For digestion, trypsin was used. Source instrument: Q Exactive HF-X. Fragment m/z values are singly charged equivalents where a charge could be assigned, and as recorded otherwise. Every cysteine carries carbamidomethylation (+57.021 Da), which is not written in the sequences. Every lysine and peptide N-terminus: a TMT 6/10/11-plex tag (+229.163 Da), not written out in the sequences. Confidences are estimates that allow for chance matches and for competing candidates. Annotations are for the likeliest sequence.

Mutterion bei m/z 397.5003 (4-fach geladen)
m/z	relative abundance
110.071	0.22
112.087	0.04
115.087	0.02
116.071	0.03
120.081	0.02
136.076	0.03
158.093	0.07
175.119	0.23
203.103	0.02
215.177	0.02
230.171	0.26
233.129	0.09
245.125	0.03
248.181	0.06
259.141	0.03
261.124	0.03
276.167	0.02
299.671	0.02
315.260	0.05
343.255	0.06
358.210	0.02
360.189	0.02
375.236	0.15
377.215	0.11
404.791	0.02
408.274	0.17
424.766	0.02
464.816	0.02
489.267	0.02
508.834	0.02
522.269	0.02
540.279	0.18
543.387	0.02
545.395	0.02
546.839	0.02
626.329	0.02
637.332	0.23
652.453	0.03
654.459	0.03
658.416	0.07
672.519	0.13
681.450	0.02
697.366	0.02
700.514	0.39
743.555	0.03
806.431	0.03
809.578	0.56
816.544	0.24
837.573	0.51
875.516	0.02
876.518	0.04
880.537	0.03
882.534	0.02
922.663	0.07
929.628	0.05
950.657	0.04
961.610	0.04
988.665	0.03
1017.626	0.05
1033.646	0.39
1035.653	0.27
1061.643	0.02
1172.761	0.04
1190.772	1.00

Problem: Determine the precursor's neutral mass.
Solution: Using (m/z − 1.00728) × 4, the mass is 1585.972 Da.

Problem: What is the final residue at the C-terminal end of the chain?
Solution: Arginine (R).

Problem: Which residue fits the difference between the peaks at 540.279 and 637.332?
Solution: The separation is 97.053, consistent with proline (P) at residue mass 97.053.

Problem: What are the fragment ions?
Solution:
H immonium: 110.071
R-NH3 immonium: 112.087
Y immonium: 136.076
y1-NH3: 158.093
y1: 175.119
internal TT: 203.103
tag ion: 230.171
internal PY-CO: 233.129
y2-NH3: 259.141
internal PY: 261.124
y2: 276.167
a1: 315.260
b1: 343.255
y3-NH3: 360.189
y3: 377.215
y4-H2O: 522.269
y4: 540.279
y5: 637.332
a2: 672.519
b2: 700.514
a3: 809.578
b3: 837.573
a4: 922.663
b4: 950.657

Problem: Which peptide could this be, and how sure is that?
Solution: IKHLPYTTR [confident, 99%]

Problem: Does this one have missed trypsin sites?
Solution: 1, namely after K2.